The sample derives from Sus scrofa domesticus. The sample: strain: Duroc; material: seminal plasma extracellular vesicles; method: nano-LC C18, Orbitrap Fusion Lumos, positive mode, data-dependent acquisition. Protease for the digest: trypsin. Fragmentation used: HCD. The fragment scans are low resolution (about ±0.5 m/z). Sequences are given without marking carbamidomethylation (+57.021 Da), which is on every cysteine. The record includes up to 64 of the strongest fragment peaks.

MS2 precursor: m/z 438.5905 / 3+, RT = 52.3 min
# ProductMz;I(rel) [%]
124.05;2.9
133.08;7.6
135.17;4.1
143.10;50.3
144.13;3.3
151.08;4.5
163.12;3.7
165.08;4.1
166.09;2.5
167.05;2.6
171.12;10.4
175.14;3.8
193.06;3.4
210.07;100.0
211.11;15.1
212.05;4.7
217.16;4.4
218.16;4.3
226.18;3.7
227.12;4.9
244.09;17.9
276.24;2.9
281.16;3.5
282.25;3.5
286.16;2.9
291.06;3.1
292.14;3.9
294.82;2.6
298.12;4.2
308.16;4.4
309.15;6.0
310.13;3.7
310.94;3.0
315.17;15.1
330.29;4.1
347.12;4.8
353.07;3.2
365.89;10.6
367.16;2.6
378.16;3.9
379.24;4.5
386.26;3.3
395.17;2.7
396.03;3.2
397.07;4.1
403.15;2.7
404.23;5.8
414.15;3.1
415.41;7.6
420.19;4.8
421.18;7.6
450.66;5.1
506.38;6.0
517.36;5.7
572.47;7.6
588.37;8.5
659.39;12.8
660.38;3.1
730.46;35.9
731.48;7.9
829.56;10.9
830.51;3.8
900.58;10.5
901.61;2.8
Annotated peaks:
143.10  a_2
171.12  b_2
175.14  y_1
244.09  y_7^3
276.24  y_2
286.16  b_3
330.29  y_6^2
365.89  y_7^2
404.23  y_3
414.15  b_4
415.41  y_8^2
517.36  y_4
572.47  y_11^2
588.37  y_5
659.39  y_6
660.38  y_6 iso1
730.46  y_7
731.48  y_7 iso1
829.56  y_8
830.51  y_8 iso1
900.58  y_9
901.61  y_9 iso1
Top hit: GIDQAVAAALKTR
Conf.: confident
Chemical formula: C56H100N18O18
Theoretical neutral mass: 1312.7463 Da
Precursor error: +2.6 ppm
Intensity explained: 44%
Bonds covered: 11 of 12
Order not fixed by the main ion series: G1-I2